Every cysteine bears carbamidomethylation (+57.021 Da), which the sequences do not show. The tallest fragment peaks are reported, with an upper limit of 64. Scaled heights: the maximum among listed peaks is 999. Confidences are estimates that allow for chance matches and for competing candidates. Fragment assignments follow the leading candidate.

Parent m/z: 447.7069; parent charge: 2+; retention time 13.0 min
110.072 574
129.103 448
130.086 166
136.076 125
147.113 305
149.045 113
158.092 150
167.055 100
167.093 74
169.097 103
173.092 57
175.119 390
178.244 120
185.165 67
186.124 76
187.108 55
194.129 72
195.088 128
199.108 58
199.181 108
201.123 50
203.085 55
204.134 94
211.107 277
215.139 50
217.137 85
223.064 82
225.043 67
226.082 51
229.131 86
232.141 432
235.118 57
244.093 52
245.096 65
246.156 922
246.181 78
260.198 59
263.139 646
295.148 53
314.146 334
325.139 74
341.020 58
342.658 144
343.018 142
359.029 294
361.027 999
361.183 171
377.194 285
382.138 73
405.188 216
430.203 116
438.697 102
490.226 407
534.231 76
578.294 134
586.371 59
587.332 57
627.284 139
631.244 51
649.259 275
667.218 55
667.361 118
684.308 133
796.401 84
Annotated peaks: 110.07 immonium H | 158.09 y1-NH3 | 167.09 int(GH-CO) | 175.12 y1 | 195.09 int(GH) | 211.11 b2 | 229.13 y2-NH3 | 246.16 y2 | 314.15 y5^2 | 342.66 y6^2 | 361.18 y3 | 377.19 a4 | 382.14 int(HED) | 405.19 b4 | 438.70 precursor-H2O^2 | 490.23 y4 | 534.23 b5 | 627.28 y5 | 631.24 b6-H2O | 649.26 b6 | 684.31 y6
Sequence: LD[-18.0106]GHEDAR
Probability: 0.90
PTMs: dehydration on D2
Elemental formula: C36H55N13O14
Theoretical neutral mass: 893.3991 Da
Precursor error: +0.1 ppm
Explained intensity: 45%
Cleavages seen: 6 of 7
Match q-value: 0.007

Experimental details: Source organism: Moorella thermoacetica ATCC 39073. Proteolysis was carried out with trypsin. Instrument and fragmentation method: Orbitrap Fusion Lumos, HCD.